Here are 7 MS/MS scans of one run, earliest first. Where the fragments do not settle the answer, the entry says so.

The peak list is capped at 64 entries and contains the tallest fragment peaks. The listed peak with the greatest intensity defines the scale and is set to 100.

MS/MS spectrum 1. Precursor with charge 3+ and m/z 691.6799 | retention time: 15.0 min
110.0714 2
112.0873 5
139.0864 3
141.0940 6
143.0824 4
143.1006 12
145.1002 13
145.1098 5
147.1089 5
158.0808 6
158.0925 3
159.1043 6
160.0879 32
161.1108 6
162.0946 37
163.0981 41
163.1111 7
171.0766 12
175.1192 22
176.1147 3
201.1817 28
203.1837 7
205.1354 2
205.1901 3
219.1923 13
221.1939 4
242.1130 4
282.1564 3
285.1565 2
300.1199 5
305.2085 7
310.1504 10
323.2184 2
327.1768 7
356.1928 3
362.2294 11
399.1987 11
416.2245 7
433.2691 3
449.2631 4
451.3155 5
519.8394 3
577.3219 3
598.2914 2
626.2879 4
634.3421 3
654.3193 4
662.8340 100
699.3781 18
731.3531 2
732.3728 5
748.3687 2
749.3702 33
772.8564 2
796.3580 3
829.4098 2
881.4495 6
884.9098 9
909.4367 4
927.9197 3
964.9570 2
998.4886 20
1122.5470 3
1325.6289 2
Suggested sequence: (+304.21)-GSQGDP(+15.99)GRP(+15.99)GEP(+15.99)GLP(+15.99)GAR
Confidence: favoured
Fragment matches:
| m/z | ion |
|---|---|
| 112.0873 | R-NH3 immonium |
| 143.0824 | internal P(+15.99)G-CO |
| 158.0925 | y1-NH3 |
| 171.0766 | internal P(+15.99)G |
| 175.1192 | y1 |
| 242.1130 | internal P(+15.99)GA |
| 285.1565 | y6-NH3 2+ |
| 300.1199 | internal P(+15.99)GE |
| 327.1768 | internal P(+15.99)GR |
| 362.2294 | b1 |
| 399.1987 | y4-NH3 |
| 416.2245 | y4 |
| 449.2631 | b2 |
| 577.3219 | b3 |
| 626.2879 | internal P(+15.99)GRP(+15.99)GE |
| 634.3421 | b4 |
| 654.3193 | y13-NH3 2+ |
| 662.8340 | y13 2+ |
| 699.3781 | y7 |
| 731.3531 | b5-H2O |
| 749.3702 | b5 |
| 772.8564 | b13 2+ |
| 829.4098 | b14 2+ |
| 998.4886 | y10 |

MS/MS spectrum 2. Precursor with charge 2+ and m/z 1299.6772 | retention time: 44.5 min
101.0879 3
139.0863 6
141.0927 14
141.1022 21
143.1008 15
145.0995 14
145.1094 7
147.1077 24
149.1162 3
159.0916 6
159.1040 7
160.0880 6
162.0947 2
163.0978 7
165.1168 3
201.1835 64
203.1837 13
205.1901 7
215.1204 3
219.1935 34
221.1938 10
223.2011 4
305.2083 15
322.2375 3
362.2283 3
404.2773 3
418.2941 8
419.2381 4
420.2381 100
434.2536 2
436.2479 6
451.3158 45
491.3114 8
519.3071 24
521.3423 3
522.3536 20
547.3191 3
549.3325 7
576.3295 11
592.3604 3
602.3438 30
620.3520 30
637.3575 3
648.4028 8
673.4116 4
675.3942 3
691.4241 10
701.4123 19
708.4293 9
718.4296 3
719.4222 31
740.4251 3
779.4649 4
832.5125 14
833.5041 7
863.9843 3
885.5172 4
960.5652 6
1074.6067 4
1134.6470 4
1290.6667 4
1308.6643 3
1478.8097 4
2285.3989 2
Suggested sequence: (+304.21)-DVTVLQNTDGNNNEAWAK(+304.21) with an M+1 precursor
Confidence: probable
Modifications: an iTRAQ 8-plex tag on the N-terminus and an iTRAQ 8-plex tag on K18
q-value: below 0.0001
Organism: Homo sapiens
Order taken from the database: T8-D9, G10-E14
Fragment matches:
| m/z | ion |
|---|---|
| 159.0916 | W immonium |
| 420.2381 | b1 |
| 451.3158 | y1 |
| 491.3114 | a2 |
| 519.3071 | b2 |
| 522.3536 | y2 |
| 592.3604 | a3 |
| 602.3438 | b3-H2O |
| 620.3520 | b3 |
| 691.4241 | a4 |
| 701.4123 | b4-H2O |
| 708.4293 | y3 |
| 719.4222 | b4 |
| 779.4649 | y4 |
| 832.5125 | b5 |
| 960.5652 | b6 |
| 1074.6067 | b7 |
| 1290.6667 | b9 |

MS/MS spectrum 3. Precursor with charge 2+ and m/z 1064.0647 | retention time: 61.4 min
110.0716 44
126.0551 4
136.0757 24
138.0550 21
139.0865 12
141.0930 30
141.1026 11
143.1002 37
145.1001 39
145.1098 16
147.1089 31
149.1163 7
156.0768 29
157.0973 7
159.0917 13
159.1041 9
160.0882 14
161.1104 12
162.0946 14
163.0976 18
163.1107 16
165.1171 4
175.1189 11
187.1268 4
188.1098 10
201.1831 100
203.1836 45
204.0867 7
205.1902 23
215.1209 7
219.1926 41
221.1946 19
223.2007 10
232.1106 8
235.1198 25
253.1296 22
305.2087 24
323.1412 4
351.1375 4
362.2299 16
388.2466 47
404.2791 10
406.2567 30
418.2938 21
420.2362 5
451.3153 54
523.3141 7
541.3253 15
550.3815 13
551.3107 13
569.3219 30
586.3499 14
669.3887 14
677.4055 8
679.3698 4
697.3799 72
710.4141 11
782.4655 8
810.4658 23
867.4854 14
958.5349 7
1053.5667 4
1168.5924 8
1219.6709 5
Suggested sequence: (+304.21)-TYQIGWDTFC(+57.02)VK(+304.21) with an M+1 precursor
Confidence: secure
Modifications: an iTRAQ 8-plex tag on the N-terminus, carbamidomethylation on C10 and an iTRAQ 8-plex tag on K12
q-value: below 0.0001
Organism: Homo sapiens
Order taken from the database: T8-F9
Fragment matches:
| m/z | ion |
|---|---|
| 136.0757 | Y immonium |
| 159.0917 | W immonium |
| 406.2567 | b1 |
| 451.3153 | y1 |
| 541.3253 | a2 |
| 550.3815 | y2 |
| 551.3107 | b2-H2O |
| 569.3219 | b2 |
| 669.3887 | a3 |
| 679.3698 | b3-H2O |
| 697.3799 | b3 |
| 710.4141 | y3 |
| 782.4655 | a4 |
| 810.4658 | b4 |
| 867.4854 | b5 |
| 958.5349 | y5 |
| 1053.5667 | b6 |
| 1168.5924 | b7 |

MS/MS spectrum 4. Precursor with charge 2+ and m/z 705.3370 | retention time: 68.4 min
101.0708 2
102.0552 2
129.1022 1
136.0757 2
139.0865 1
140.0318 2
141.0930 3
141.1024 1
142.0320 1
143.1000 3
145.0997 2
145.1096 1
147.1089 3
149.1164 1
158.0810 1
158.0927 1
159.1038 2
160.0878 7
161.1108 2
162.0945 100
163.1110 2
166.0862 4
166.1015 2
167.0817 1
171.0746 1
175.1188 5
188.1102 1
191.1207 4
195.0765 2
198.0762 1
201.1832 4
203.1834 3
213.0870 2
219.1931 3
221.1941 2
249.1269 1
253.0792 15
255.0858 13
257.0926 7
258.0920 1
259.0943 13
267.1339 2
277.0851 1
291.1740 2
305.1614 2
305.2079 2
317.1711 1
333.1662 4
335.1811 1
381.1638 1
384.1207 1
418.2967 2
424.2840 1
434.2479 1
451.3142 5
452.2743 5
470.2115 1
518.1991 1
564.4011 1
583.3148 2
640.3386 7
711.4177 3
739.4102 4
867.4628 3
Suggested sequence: (+304.21)-FMGVQM(+15.99)ETF
Confidence: probable
Modifications: an iTRAQ 8-plex tag on the N-terminus and oxidation on M6
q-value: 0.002
Organism: Homo sapiens
Specificity: one end was not made by the enzyme
Order taken from the database: M6-E7
Fragment matches:
| m/z | ion |
|---|---|
| 101.0708 | Q immonium |
| 102.0552 | E immonium |
| 166.0862 | y1 |
| 249.1269 | y2-H2O |
| 267.1339 | y2 |
| 305.2079 | whole tag |
| 424.2840 | a1 |
| 452.2743 | b1 |
| 583.3148 | b2 |
| 640.3386 | b3 |
| 739.4102 | b4 |
| 867.4628 | b5 |

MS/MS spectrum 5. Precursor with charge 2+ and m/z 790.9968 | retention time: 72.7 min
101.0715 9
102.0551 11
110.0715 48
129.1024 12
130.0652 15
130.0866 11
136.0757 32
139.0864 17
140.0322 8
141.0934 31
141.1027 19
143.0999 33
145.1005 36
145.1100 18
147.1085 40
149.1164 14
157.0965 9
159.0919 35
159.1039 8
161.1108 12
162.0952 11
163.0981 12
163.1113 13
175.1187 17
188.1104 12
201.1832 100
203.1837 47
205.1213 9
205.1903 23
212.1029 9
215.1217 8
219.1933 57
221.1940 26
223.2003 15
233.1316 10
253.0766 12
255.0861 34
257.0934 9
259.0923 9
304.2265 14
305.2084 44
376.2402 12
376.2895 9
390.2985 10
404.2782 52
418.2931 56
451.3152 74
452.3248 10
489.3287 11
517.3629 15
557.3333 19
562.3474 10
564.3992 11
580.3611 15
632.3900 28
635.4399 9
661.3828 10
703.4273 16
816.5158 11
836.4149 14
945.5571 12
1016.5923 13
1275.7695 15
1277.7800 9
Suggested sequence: (+304.21)-VLAEVEALK(+304.21) with an M+1 precursor
Confidence: secure
Modifications: an iTRAQ 8-plex tag on the N-terminus and an iTRAQ 8-plex tag on K9
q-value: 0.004
Organism: Homo sapiens
Order taken from the database: A3-V5
Fragment matches:
| m/z | ion |
|---|---|
| 102.0551 | E immonium |
| 376.2895 | a1 |
| 404.2782 | b1 |
| 451.3152 | y1 |
| 517.3629 | b2 |
| 564.3992 | y2 |
| 635.4399 | y3 |
| 816.5158 | b5 |
| 945.5571 | b6 |
| 1016.5923 | b7 |

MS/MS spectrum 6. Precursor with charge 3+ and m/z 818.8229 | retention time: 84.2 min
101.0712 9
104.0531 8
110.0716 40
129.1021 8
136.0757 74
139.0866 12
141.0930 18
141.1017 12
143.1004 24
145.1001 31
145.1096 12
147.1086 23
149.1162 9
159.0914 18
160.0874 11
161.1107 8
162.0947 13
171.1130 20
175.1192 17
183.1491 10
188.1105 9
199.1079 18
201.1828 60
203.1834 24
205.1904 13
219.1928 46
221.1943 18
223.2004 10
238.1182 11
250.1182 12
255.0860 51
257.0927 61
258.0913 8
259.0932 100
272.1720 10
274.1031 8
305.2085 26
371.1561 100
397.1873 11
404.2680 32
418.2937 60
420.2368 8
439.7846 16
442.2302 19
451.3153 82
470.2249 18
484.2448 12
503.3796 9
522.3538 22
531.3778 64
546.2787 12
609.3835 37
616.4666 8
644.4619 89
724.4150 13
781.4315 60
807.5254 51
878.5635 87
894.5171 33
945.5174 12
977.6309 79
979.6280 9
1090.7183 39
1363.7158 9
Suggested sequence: (+304.21)-LLIYAVLPTGDVIGDSAK(+304.21) with an M+1 precursor
Confidence: secure
Modifications: an iTRAQ 8-plex tag on the N-terminus and an iTRAQ 8-plex tag on K18
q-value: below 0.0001
Organism: Homo sapiens
Order taken from the database: P8-V12
Fragment matches:
| m/z | ion |
|---|---|
| 136.0757 | Y immonium |
| 171.1130 | internal AV |
| 199.1079 | internal PT |
| 274.1031 | internal TGD |
| 371.1561 | internal PTGD |
| 418.2937 | b1 |
| 451.3153 | y1 |
| 470.2249 | internal PTGDV |
| 503.3796 | a2 |
| 522.3538 | y2 |
| 531.3778 | b2 |
| 609.3835 | y3 |
| 616.4666 | a3 |
| 644.4619 | b3 |
| 724.4150 | y4 |
| 781.4315 | y5 |
| 807.5254 | b4 |
| 878.5635 | b5 |
| 894.5171 | y6 |
| 977.6309 | b6 |
| 1090.7183 | b7 |
| 1363.7158 | y11 |

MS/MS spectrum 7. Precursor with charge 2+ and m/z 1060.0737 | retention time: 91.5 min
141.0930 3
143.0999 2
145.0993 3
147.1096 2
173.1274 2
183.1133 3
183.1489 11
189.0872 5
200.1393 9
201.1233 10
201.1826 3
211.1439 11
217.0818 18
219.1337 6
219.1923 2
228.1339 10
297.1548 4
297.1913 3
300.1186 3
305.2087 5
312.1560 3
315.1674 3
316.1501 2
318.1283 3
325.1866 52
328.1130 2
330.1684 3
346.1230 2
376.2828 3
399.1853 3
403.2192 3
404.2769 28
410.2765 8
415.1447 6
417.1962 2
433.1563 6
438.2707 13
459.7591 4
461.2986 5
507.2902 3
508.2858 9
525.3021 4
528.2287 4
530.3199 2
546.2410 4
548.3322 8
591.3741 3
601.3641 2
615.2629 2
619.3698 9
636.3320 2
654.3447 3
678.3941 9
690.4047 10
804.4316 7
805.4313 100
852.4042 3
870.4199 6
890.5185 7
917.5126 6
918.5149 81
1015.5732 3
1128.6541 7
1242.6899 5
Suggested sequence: (+304.21)-VGSAADIPINISETDLSL
Confidence: secure
Modifications: an iTRAQ 8-plex tag on the N-terminus
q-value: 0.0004
Organism: Homo sapiens
Specificity: one end was not made by the enzyme
Order taken from the database: I11-L16, S17-L18
Fragment matches:
| m/z | ion |
|---|---|
| 183.1489 | internal IP-CO |
| 189.0872 | internal SE-CO |
| 200.1393 | internal IN-CO |
| 201.1233 | y2-H2O |
| 211.1439 | internal IP |
| 217.0818 | internal SE |
| 219.1337 | y2 |
| 228.1339 | internal IN |
| 297.1548 | internal NIS-H2O |
| 300.1186 | internal SET-H2O |
| 305.2087 | whole tag |
| 315.1674 | internal NIS |
| 316.1501 | internal DLS |
| 318.1283 | internal SET |
| 325.1866 | internal PIN |
| 328.1130 | internal ETD-H2O |
| 346.1230 | internal ETD |
| 376.2828 | a1 |
| 404.2769 | b1 |
| 417.1962 | internal TDLS |
| 433.1563 | internal SETD |
| 438.2707 | internal IPIN |
| 461.2986 | b2 |
| 525.3021 | internal PINIS |
| 530.3199 | b3-H2O |
| 548.3322 | b3 |
| 591.3741 | a4 |
| 601.3641 | b4-H2O |
| 619.3698 | b4 |
| 654.3447 | internal PINISE |
| 690.4047 | b5 |
| 805.4313 | b6 |
| 890.5185 | a7 |
| 918.5149 | b7 |
| 1015.5732 | b8 |
| 1128.6541 | b9 |
| 1242.6899 | b10 |

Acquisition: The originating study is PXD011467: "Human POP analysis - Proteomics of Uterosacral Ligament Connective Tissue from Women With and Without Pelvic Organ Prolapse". Taxonomy: Homo sapiens. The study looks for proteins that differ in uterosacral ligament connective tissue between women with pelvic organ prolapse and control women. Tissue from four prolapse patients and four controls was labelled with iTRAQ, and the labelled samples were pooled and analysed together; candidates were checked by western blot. Tissue ground in liquid nitrogen, extracted in SDS/DTT/Tris buffer at 95 °C with sonication, tryptic digestion, iTRAQ labelling, LC-MS/MS on a Q Exactive. Conditions of this sample: material: uterosacral ligament connective tissue. The proteins underwent trypsin digestion. Measured on Q Exactive.